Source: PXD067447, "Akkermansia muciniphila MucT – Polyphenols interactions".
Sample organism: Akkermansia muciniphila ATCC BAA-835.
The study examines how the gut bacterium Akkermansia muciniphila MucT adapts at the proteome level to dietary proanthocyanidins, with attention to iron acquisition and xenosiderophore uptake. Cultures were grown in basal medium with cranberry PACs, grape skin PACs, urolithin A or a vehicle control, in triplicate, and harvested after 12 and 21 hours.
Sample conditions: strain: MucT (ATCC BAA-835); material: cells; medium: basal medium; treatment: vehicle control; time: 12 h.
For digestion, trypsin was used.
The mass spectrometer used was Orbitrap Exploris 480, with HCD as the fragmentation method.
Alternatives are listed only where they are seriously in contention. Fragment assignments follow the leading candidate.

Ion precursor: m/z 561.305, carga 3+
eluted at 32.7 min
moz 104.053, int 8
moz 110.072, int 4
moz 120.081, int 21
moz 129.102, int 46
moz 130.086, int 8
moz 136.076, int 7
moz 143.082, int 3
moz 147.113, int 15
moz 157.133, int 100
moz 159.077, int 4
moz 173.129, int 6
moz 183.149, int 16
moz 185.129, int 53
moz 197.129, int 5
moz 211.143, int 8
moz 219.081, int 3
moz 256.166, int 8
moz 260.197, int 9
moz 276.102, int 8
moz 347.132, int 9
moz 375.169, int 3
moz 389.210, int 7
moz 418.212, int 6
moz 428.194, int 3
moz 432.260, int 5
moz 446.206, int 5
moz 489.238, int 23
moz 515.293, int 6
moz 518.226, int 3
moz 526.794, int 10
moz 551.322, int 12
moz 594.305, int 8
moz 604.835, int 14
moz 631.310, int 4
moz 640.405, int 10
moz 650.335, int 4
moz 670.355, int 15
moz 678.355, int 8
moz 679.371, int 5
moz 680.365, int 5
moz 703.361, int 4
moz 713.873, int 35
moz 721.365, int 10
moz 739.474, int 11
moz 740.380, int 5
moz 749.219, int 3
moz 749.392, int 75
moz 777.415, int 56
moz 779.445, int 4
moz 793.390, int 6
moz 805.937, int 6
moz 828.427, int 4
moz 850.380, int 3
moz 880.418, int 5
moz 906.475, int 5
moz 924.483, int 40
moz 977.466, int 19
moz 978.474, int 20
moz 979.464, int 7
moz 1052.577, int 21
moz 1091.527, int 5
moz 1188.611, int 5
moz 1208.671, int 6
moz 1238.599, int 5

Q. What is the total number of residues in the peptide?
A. Residues: 16.

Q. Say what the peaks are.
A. 147.113 -> y1 +K, 260.197 -> y2 +I, 551.322 -> y5 +GSF, 680.365 -> y6 +E, 777.415 -> y7 +P, 389.210 -> y7++, 924.483 -> y8 +F, 1052.577 -> y9 +K, 526.794 -> y9++, 1208.671 -> y11 +GV, 604.835 -> y11++, 670.355 -> y12++ +M, 713.873 -> y13++ +S, 749.392 -> y14++ +A, 805.937 -> y15++ +L, 185.129 -> b2 +AL, 256.166 -> b3 +A, 1188.611 -> b12, 129.102 -> y1-H2O, 130.086 -> y1-NH3, 906.475 -> y8-H2O, 740.380 -> y14-H2O++, 157.133 -> a2, 159.077 -> internal-AS, 219.081 -> internal-SM, 276.102 -> internal-SMG, 375.169 -> internal-SMGV, 432.260 -> internal-GVKF, 518.226 -> internal-PEGSF, 631.310 -> internal-PEGSFI, 104.053 -> imm. M, 120.081 -> imm. F

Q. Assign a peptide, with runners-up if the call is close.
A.
1. ALASMGVKFPEGSFIK 0.99
Further peaks fit a co-eluting peptide: IGKLEVVITVPLPSDYPDRK (4+, m/z 560.57): 515.293 -> y4, 640.405 -> b6, 678.355 -> y5, 739.474 -> b7, 793.390 -> y6, 880.418 -> y7, 977.466 -> y8